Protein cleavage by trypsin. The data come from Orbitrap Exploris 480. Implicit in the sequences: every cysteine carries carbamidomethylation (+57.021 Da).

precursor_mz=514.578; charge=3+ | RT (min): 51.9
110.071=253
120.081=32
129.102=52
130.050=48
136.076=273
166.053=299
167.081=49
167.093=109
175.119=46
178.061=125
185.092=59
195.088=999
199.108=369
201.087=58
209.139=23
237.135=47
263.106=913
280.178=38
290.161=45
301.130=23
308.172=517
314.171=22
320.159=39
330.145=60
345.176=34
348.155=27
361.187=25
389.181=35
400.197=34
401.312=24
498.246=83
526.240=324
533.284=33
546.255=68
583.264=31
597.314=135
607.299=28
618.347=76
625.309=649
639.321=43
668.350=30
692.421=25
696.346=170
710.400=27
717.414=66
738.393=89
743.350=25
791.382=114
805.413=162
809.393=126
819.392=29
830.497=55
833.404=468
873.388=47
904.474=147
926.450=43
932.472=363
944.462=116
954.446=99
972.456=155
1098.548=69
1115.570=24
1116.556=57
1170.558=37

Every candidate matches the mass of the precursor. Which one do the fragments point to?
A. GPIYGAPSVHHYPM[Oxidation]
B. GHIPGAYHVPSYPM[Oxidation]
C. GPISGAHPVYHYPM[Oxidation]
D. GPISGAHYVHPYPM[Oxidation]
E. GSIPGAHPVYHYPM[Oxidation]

GHIPGAYHVPSYPM[Oxidation] (B). The matched b and y ions number 3 for A, 9 for B, 3 for C, 3 for D and 3 for E.

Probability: 99%
Fragment ions: 110.071 imm(H), 136.076 imm(Y), 166.053 y1, 167.081 int PS-H2O, 167.093 a2, 185.092 int PS, 195.088 b2, 199.108 y2-CH4SO, 209.139 int HV-CO, 237.135 int HV, 263.106 y2, 280.178 a3, 290.161 b3-H2O, 301.130 int YH, 308.172 b3, 330.145 int PSY-H2O, 348.155 int PSY, 389.181 int PGAY, 400.197 int YHV, 526.240 int PGAYH, 533.284 b6, 546.255 y5-CH4SO, 625.309 int PGAYHV, 668.350 a7, 696.346 b7, 805.413 a8, 833.404 b8, 904.474 a9, 932.472 b9, 1098.548 b11-H2O, 1116.556 b11, 1170.558 y11-CH4SO